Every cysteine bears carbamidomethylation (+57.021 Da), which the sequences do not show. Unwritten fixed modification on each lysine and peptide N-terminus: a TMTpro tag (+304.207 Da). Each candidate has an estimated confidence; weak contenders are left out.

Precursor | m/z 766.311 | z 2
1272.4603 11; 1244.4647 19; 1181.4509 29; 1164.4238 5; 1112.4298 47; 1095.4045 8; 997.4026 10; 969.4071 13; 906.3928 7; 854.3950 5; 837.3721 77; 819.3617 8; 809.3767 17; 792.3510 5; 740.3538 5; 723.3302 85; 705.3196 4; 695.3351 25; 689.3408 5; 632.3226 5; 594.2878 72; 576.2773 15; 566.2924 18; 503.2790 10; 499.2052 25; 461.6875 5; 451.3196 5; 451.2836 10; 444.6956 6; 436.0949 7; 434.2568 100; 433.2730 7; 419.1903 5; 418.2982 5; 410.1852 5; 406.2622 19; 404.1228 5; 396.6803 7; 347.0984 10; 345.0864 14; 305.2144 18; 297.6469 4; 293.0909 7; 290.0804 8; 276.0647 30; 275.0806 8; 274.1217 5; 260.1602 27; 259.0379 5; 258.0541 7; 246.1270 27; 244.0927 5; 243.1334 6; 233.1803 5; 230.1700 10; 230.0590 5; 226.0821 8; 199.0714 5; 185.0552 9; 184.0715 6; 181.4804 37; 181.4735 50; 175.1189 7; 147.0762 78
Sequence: ECENCDCLQ
Probability: 99%
Modifications: only the fixed ones
Calculated mass: 1530.6074 Da
Explained intensity: 70%
Bonds covered: 8 of 8
Neutral mass: 1530.607 Da
Cleavage: one end was not made by the enzyme
Identified fragments: 434.26 b1+ | 723.33 b3+ | 147.08 y1+ | 837.37 b4+ | 594.29 b2+ | 1112.43 b6+ | 276.06 internal CD | 246.13 internal CL-CO | 260.16 y2+ | 695.34 a3+ | 1244.46 a7+ | 406.26 a1+ | 305.21 whole tag | 566.29 a2+ | 809.38 a4+ | 576.28 b2-H2O+ | 969.41 a5+ | 1272.46 b7+ | 997.40 b5+ | 290.08 internal CE | 226.08 internal EN-H2O | 275.08 internal NC | 1095.40 b6-NH3+ | 819.36 b4-H2O+ | 436.09 internal CDC | 243.13 y2-NH3+ | 274.12 internal CL | 404.12 internal CEN | 244.09 internal EN | 705.32 b3-H2O+

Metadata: The study covers Homo sapiens and Mus musculus. Protease: trypsin. The instrument in this experiment was Orbitrap Eclipse; ions were fragmented by HCD.